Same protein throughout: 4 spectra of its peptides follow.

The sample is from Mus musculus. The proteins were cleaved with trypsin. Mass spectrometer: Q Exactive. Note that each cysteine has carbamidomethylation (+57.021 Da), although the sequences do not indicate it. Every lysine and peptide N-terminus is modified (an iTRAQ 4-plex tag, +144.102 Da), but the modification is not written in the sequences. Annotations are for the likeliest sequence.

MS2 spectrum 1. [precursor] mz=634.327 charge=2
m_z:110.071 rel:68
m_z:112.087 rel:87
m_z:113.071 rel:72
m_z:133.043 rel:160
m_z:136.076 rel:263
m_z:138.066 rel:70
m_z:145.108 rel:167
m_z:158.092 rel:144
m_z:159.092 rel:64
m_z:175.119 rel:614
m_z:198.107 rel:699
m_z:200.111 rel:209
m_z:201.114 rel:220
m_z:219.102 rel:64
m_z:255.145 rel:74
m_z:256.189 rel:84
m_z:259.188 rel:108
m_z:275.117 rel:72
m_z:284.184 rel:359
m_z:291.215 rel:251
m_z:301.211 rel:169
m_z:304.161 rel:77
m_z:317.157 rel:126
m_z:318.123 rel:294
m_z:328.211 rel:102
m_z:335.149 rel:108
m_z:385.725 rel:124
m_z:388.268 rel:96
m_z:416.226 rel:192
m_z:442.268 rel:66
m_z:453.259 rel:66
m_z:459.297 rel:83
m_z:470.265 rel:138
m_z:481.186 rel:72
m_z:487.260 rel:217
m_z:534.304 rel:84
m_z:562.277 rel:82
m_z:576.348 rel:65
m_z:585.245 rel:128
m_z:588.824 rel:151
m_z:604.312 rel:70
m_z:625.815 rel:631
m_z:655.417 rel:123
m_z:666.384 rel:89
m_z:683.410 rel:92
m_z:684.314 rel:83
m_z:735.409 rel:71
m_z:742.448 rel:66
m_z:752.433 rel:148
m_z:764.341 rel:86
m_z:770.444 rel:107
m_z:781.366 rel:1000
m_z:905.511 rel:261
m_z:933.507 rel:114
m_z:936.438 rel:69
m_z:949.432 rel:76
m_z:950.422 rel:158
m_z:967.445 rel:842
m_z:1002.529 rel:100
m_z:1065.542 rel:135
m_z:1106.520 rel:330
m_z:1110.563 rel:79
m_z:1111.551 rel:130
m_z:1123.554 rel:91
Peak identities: 175.119: y1 | 335.149: y2 | 585.245: y4 | 684.314: y5 | 781.366: y6 | 967.445: y7 | 301.211: b1 | 683.410: b4 | 770.444: b5 | 385.725: b5++ | 933.507: b6 | 158.092: y1-NH3 | 318.123: y2-NH3 | 481.186: y3-NH3 | 764.341: y6-NH3 | 949.432: y7-H2O | 950.422: y7-NH3 | 470.265: b2-NH3 | 666.384: b4-NH3 | 752.433: b5-H2O | 459.297: a2 | 655.417: a4 | 742.448: a5 | 905.511: a6 | 625.815: p-NH3++ | 112.087: imm R-NH3 | 133.043: imm C(cam) | 136.076: imm Y | 159.092: imm W | 145.108: intact tag
Interpretation: RWPVSYCR, probability 0.99

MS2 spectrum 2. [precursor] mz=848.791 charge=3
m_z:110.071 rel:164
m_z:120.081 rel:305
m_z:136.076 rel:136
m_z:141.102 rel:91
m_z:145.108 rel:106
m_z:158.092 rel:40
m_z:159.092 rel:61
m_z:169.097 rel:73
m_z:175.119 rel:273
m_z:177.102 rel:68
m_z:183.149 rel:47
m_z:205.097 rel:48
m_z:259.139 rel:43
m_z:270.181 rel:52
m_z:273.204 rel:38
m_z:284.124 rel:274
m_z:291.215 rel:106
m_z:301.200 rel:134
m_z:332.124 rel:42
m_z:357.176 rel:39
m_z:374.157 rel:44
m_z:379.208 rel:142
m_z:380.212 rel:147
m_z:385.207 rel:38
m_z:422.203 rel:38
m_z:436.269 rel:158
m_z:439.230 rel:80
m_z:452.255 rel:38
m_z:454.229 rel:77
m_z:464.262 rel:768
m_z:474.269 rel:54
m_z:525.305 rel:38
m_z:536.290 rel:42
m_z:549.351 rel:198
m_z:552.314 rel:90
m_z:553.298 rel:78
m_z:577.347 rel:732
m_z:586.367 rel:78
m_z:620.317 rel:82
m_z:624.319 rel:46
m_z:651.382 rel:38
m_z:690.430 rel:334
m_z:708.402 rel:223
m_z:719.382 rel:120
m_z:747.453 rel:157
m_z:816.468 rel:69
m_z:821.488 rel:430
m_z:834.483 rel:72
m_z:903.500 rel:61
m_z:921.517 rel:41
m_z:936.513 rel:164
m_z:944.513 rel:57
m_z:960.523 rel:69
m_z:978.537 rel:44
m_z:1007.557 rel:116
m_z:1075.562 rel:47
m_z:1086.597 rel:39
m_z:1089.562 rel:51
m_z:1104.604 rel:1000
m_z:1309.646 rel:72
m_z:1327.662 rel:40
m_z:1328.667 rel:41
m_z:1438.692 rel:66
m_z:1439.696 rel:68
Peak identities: 175.119: y1 | 439.230: y3 | 552.314: y4 | 651.382: y5 | 708.402: y6 | 821.488: y7 | 936.513: y8 | 1007.557: y9 | 1104.604: y10 | 301.200: b2 | 464.262: b3 | 577.347: b4 | 690.430: b5 | 747.453: b6 | 834.483: b7 | 921.517: b8 | 978.537: b9 | 1327.662: b12 | 158.092: y1-NH3 | 259.139: y2-NH3 | 422.203: y3-NH3 | 1086.597: y10-H2O | 816.468: b7-H2O | 903.500: b8-H2O | 960.523: b9-H2O | 1309.646: b12-H2O | 273.204: a2 | 436.269: a3 | 549.351: a4 | 141.102: internal PA-CO | 169.097: internal PA | 177.102: internal GF-CO | 205.097: internal GF | 270.181: internal LGV | 284.124: internal PAD | 357.176: internal ADLG | 385.207: internal DLGV | 454.229: internal PADLG | 553.298: internal PADLGV | 120.081: imm F | 136.076: imm Y | 145.108: intact tag | 1328.667: b12 iso1
Interpretation: GVYIIGSSGFDSIPADLGVLYTR, probability 0.99

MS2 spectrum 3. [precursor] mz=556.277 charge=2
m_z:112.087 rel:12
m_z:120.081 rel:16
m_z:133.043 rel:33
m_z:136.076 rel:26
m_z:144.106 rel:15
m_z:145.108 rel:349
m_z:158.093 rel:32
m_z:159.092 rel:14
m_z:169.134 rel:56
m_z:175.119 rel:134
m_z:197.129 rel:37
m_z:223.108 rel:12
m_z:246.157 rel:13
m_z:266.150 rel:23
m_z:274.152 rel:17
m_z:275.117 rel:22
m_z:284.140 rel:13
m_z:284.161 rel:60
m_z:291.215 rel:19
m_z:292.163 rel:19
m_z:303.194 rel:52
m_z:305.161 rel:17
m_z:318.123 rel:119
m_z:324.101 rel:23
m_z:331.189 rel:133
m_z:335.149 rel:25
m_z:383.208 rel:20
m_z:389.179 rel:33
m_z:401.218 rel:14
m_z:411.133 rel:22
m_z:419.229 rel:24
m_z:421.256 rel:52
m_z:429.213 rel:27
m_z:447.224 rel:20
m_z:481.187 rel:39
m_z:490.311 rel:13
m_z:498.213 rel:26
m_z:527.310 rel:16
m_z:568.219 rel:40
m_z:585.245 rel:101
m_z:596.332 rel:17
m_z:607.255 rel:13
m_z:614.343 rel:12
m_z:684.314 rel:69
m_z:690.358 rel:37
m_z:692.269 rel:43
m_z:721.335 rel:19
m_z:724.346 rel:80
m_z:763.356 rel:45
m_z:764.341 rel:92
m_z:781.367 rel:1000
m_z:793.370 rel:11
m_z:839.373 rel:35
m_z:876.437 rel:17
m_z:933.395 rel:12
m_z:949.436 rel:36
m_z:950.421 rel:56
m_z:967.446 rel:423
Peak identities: 175.119: y1 | 335.149: y2 | 498.213: y3 | 585.245: y4 | 684.314: y5 | 781.367: y6 | 331.189: b1 | 527.310: b3 | 614.343: b4 | 158.093: y1-NH3 | 318.123: y2-NH3 | 481.187: y3-NH3 | 568.219: y4-NH3 | 763.356: y6-H2O | 764.341: y6-NH3 | 596.332: b4-H2O | 303.194: a1 | 169.134: internal PV-CO | 197.129: internal PV | 266.150: internal PVS-H2O | 284.161: internal PVS | 324.101: internal YC | 411.133: internal SYC | 447.224: internal PVSY | 607.255: internal PVSYC | 112.087: imm R-NH3 | 133.043: imm C(cam) | 136.076: imm Y | 159.092: imm W | 145.108: intact tag
Interpretation: WPVSYCR, probability 0.99

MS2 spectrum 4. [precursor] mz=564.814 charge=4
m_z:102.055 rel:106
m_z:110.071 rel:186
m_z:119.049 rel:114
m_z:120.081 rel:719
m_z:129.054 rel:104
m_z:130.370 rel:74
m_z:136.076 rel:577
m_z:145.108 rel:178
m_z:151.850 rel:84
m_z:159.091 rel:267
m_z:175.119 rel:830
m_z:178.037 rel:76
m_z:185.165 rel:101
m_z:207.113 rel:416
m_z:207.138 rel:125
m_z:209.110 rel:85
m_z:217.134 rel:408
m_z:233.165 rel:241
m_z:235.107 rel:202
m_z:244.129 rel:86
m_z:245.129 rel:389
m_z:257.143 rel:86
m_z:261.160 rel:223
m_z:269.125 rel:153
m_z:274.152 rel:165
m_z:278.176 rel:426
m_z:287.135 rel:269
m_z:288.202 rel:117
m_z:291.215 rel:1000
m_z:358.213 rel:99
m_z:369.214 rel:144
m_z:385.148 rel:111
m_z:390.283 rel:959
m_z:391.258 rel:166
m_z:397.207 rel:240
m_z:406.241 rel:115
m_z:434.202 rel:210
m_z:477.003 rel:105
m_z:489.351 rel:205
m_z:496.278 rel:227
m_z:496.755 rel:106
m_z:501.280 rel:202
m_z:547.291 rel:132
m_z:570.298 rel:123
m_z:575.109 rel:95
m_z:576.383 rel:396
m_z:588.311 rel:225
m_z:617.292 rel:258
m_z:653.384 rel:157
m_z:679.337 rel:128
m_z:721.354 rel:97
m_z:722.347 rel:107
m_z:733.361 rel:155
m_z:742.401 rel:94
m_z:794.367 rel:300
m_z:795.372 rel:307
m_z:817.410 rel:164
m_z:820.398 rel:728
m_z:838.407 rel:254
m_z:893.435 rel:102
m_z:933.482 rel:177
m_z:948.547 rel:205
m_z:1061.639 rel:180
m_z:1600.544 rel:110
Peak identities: 291.215: y1 | 390.283: y2 | 489.351: y3 | 576.383: y4 | 948.547: y8 | 1061.639: y9 | 653.384: y11++ | 274.152: b1 | 501.280: b3 | 588.311: b4 | 838.407: b6 | 570.298: b4-H2O | 733.361: b5-H2O | 820.398: b6-H2O | 933.482: b7-H2O | 217.134: internal PF-CO | 233.165: internal FL-CO | 245.129: internal PF | 261.160: internal FL | 358.213: internal IPF | 617.292: internal PFLGSD | 102.055: imm E | 120.081: imm F | 136.076: imm Y | 145.108: intact tag
Interpretation: ELNSYSIPFLGSDISVVK, probability 0.99

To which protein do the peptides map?
Saccharopine dehydrogenase-like oxidoreductase (Sccpdh, Q8R127).

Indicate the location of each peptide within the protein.
GVYIIGSSGFDSIPADLGVLYTR (145-167), RWPVSYCR (232-239), WPVSYCR (233-239), ELNSYSIPFLGSDISVVK (240-257).

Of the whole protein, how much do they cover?
Coverage by residue: 49 of 429 (11%).